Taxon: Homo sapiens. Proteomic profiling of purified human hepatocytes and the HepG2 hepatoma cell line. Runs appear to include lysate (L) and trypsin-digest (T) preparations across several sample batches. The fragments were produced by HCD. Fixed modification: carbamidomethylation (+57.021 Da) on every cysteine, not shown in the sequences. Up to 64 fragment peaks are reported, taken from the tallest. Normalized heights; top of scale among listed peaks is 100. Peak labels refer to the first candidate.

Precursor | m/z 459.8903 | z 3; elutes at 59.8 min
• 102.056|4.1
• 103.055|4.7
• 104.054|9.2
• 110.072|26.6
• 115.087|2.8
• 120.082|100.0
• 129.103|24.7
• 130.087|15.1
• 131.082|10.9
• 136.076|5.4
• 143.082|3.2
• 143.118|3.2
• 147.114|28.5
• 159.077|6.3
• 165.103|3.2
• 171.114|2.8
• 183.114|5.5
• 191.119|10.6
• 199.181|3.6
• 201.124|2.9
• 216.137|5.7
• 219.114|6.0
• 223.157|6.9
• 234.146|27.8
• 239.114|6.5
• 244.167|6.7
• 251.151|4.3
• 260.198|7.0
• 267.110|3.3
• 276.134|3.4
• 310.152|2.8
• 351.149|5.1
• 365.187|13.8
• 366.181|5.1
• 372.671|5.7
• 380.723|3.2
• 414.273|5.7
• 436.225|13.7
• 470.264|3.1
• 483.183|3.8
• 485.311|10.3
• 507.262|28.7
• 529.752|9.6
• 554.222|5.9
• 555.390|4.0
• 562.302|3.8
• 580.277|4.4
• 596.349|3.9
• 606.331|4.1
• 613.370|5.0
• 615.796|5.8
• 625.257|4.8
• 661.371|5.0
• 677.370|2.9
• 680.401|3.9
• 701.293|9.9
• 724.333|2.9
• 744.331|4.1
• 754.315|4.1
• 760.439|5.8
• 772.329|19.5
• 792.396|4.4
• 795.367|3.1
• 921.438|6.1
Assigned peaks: 120.082: F immonium; 507.262: y5; 147.114: y1; 234.146: y2; 110.072: H immonium; 129.103: y1-H2O; 772.329: b7; 130.087: y1-NH3; 365.187: y3; 436.225: y4; 191.119: a2; 701.293: b6; 529.752: y10^2; 104.054: M immonium; 239.114: internal TH; 921.438: y9; 219.114: b2; 615.796: y12^2; 216.137: y2-H2O; 351.149: b6^2; 792.396: y8; 580.277: y11^2; 744.331: a7; 102.056: E immonium; 606.331: y6; 754.315: b7-H2O; 483.183: internal THED; 267.110: internal HE; 143.082: internal AA; 143.118: internal AV-CO; 677.370: y7; 310.152: internal ATH; 115.087: internal AA-CO; 171.114: internal AV
Top candidate: FATHEDAVAAMSK
Certainty: 99%
Modified residues: none; Matched intensity: 74%